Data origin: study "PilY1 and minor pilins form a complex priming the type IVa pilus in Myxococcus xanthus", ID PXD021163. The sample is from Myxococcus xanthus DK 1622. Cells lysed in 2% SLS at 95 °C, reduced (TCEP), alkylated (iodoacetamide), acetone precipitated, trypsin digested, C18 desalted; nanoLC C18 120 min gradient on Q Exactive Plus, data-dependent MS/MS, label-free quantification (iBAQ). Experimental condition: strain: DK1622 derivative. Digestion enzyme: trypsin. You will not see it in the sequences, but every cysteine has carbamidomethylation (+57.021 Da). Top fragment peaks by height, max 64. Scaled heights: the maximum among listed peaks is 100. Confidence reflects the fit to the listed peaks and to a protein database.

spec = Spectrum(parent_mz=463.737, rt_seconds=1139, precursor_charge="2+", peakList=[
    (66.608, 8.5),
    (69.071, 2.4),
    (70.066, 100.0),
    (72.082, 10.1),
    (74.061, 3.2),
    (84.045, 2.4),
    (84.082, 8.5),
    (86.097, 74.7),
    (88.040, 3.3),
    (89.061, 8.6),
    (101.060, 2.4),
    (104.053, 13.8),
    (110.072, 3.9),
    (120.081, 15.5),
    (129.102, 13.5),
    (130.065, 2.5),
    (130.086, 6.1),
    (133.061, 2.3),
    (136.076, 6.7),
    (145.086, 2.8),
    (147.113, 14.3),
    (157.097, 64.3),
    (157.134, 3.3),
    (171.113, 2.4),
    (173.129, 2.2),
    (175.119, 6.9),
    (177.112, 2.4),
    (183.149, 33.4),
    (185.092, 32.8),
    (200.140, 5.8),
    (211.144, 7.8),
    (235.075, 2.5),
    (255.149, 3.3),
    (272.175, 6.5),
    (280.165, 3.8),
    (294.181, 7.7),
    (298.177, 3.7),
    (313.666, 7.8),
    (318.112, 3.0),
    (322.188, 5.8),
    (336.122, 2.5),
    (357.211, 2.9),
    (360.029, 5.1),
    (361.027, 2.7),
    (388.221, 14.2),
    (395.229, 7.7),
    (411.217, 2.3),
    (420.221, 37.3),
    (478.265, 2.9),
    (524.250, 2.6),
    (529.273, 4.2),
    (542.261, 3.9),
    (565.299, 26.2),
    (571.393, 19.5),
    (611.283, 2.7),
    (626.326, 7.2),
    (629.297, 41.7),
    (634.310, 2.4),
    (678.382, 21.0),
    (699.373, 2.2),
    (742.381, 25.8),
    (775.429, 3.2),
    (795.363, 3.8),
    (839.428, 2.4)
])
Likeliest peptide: SPISM[Oxidation]TFK, 0.99
Molecular formula: C41H67N9O13S
Calculated monoisotopic mass: 925.4579 Da
Explained intensity: 79%
Bond coverage: 7 of 7
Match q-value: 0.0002
From protein: Outer membrane protein P1 (MXAN_7040, Q1CWS0)
Species: Myxococcus xanthus
Order taken from the database: none
Annotation: 147.113 y1, 294.181 y2, 395.229 y3, 542.261 y4, 629.297 y5, 742.381 y6, 839.428 y7, 420.221 y7^2, 185.092 b2, 298.177 b3, 129.102 y1-H2O, 130.086 y1-NH3, 478.265 y4-CH4SO, 524.250 y4-H2O, 565.299 y5-CH4SO, 611.283 y5-H2O, 678.382 y6-CH4SO, 388.221 y7-CH4SO^2, 411.217 y7-H2O^2, 280.165 b3-H2O, 157.097 a2, 183.149 int(PI-CO), 211.144 int(PI), 235.075 int(SM[Oxidation]), 318.112 int(SM[Oxidation]T-H2O), 336.122 int(SM[Oxidation]T), 70.066 immonium P, 74.061 immonium T, 84.082 immonium K-NH3, 86.097 immonium L/I, 104.053 immonium M, 120.081 immonium F